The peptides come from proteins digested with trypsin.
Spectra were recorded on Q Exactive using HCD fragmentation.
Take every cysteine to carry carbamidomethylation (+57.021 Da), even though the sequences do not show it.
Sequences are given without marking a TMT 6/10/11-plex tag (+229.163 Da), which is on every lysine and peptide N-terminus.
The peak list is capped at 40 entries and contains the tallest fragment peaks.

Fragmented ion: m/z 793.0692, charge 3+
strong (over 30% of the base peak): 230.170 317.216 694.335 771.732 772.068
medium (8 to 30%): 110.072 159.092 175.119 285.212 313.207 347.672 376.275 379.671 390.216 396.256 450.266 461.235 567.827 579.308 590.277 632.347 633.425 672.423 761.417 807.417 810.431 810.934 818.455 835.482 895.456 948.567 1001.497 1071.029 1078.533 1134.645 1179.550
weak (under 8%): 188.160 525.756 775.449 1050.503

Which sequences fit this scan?
M[Oxidation]HEDINEEWISDKTR
Estimated probability: 99%

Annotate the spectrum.
whole tag (230.170); precursor-CH4SO 3+ 13C (772.068); y3 2+ (317.216); b4-CH4SO (694.335); precursor-CH4SO 3+ (771.732); H immonium (110.072); y1 (175.119); y7 2+ (567.827); y3 (633.425); W immonium (159.092); y5 (835.482); y11 2+ 13C (810.934); y11 2+ (810.431); y6 (948.567); b2-CH4SO (450.266); b4 2+ (379.671); y5-NH3 (818.455); y8 2+ (632.347); b3-CH4SO (579.308); b8-CH4SO (1179.550); b5-CH4SO (807.417); y7 (1134.645); b7-CH4SO (1050.503)

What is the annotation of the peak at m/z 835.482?
The ion y5 accounts for m/z 835.482: the last 5 residues (SDKTR), charge 1+.

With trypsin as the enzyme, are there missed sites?
Total missed: 1 (after K13).

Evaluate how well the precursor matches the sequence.
A theoretical m/z of 793.0668 puts the error at +3.0 ppm.

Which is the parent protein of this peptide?
NADH-ubiquinone oxidoreductase 75 kDa subunit, mitochondrial (Ndufs1, Q91VD9), residues 277 to 291.